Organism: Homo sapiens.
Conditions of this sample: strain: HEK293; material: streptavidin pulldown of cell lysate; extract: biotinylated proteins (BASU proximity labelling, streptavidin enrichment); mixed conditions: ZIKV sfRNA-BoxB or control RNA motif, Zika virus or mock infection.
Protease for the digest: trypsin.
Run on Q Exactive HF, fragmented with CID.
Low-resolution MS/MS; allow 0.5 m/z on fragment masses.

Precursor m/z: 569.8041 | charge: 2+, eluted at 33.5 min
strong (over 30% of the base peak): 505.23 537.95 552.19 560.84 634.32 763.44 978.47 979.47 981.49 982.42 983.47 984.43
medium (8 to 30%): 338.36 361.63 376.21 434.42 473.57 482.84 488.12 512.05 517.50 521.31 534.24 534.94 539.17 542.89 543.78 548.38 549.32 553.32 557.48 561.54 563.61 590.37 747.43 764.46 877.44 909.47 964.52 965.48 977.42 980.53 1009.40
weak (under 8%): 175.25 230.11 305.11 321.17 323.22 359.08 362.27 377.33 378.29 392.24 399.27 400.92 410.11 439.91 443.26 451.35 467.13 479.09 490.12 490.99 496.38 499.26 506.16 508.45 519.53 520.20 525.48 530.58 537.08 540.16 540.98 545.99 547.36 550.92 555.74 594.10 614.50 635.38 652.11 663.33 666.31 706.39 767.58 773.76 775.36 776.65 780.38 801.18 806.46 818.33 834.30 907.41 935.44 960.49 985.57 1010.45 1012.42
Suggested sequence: [TMTpro]-SLEENSR (0.95)
Modified residues: a TMTpro tag on the N-terminus
Chemical formula: C40[13C]7H80N12[15N]2O18
Calculated monoisotopic mass: 1137.5951 Da
Precursor mass error: -1.2 ppm
Explained intensity: 23%
Bonds covered: 6 of 6
Protein: Centrosomal protein of 72 kDa (CEP72, Q9P209)
Location: 523-529
Residues whose order the peaks leave open: none
What each peak is: y1 +R = 175.25, y3 +NS = 376.21, y4 +E = 505.23, y5 +E = 634.32, y6 +L = 747.43, b1 +[TMTpro]-S = 392.24, b4 +LEE = 763.44, b5 +N = 877.44, b6 +S = 964.52, precursor-H2O++ = 560.84, y3 iso1 = 377.33, y4 iso1 = 506.16, y5 iso1 = 635.38, b4 iso1 = 764.46, b6 iso1 = 965.48